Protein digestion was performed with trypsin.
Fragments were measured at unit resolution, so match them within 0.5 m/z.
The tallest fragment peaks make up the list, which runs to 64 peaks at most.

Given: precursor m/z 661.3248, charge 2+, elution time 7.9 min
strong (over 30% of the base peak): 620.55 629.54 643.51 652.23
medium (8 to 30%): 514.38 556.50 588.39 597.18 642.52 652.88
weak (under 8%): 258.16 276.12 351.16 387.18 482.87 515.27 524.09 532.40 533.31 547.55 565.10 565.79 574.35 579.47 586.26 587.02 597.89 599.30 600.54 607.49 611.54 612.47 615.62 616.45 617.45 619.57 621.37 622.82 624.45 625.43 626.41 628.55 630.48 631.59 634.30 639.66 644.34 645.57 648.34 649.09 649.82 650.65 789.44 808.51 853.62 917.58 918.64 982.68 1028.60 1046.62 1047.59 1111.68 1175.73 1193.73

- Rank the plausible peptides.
  ERVEQM(+15.99)KEEK
Confidence in the match: almost certain

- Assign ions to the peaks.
  276.12 y2 | 514.38 b4 | 515.27 b4 iso1 | 597.18 y9^2+ | 625.43 b5-NH3 | 642.52 b5 | 652.23 precursor-H2O^2+ | 789.44 b6 | 808.51 y6 | 917.58 b7 | 918.64 b7 iso1 | 1028.60 b8-H2O | 1046.62 b8 | 1047.59 b8 iso1